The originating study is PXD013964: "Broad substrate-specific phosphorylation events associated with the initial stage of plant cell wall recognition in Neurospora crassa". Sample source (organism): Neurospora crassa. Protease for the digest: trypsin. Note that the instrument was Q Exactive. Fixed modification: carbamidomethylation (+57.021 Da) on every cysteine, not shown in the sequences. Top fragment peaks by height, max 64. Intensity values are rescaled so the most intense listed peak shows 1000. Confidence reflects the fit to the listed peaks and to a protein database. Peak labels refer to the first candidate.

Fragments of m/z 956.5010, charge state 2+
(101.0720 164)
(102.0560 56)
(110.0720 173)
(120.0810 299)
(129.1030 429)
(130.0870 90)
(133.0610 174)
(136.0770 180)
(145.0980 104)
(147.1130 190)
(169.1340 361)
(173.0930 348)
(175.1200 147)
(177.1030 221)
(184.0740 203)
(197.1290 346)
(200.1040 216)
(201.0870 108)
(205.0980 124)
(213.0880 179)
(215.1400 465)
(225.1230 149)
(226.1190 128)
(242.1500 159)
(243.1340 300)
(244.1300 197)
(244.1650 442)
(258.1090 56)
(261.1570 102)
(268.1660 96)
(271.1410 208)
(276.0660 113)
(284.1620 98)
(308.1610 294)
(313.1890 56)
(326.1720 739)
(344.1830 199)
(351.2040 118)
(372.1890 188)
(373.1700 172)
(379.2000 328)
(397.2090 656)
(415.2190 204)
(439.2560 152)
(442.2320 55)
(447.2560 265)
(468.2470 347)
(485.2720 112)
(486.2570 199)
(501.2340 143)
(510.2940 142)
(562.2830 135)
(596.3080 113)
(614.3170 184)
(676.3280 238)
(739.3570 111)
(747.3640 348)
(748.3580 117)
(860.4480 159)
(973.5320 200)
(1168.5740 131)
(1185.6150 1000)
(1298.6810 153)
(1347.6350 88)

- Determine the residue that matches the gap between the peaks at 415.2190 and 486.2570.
  The interval measures 71.0380 and matches alanine (A), residue mass 71.0371.

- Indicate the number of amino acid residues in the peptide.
  It contains 18 residues.

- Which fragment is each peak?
    147.1130 y1
  447.2560 y4
  562.2830 y5
  676.3280 y6
  747.3640 y7
  860.4480 y8
  973.5320 y9
  1185.6150 y11
  243.1340 b2
  344.1830 b3
  415.2190 b4
  486.2570 b5
  614.3170 b6
  129.1030 y1-H2O
  130.0870 y1-NH3
  225.1230 b2-H2O
  326.1720 b3-H2O
  397.2090 b4-H2O
  468.2470 b5-H2O
  596.3080 b6-H2O
  102.0560 a1
  215.1400 a2
  145.0980 int TA-CO
  173.0930 int TA
  200.1040 int AQ
  213.0880 int PD
  226.1190 int TAA-H2O
  242.1500 int QL
  244.1300 int TAA
  271.1410 int AAQ
  313.1890 int AQL
  372.1890 int TAAQ
  439.2560 int LPDL
  510.2940 int PDLLA
  101.0720 Imm-Q

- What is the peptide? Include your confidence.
  1) EITAAQLPDLLANDNSVK | near certain, 99%

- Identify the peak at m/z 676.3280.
  Ion y6 is the peak at m/z 676.3280: the last 6 residues (NDNSVK), charge 1+.

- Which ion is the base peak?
  m/z 1185.6150 represents y11, namely the last 11 residues (PDLLANDNSVK), charge 1+.

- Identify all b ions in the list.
  b2, b3, b4, b5 and b6.

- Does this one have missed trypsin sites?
  No, none.